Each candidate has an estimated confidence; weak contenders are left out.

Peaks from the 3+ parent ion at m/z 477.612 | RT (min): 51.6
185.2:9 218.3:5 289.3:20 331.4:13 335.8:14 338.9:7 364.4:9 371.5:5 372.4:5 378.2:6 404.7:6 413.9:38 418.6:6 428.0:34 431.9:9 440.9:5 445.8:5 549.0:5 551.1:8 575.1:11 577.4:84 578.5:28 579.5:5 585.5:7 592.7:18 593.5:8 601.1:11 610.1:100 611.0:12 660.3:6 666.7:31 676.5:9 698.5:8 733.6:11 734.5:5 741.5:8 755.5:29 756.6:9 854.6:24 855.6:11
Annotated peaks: a2 = 185.2; y2 = 218.3; y5^2 = 289.3; y3 = 331.4; y6^2 = 338.9; b8^2 = 378.2; b9^2 = 428.0; y8^2 = 440.9; b11^2 = 551.1; y5 = 577.4; y5 iso1 = 578.5; y12-18^2 = 601.1; y12^2 = 610.1; y13^2 = 666.7; y6 = 676.5; b7 = 698.5; y7 = 733.6; y7 iso1 = 734.5; b8 = 755.5; b8 iso1 = 756.6; b9 = 854.6; b9 iso1 = 855.6
Suggested sequence: VIGHGSFGVVFLAK (very strong, 99%)
Modifications: none; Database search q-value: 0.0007; Protein: Protein kinase A (B5THA3); Precursor neutral mass: 1429.814 Da; Order taken from the database: G3-S6, V10-F11, A13-K14

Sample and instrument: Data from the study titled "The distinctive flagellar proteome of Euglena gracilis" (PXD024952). organism=Euglena gracilis. The sample: strain: Z1; medium: Hutner's medium; material: flagellar fraction. The protein sample was treated with trypsin for digestion. The instrument was LTQ Orbitrap Velos, and the fragmentation method was CID. MS2 resolution: low (0.5 m/z tolerance).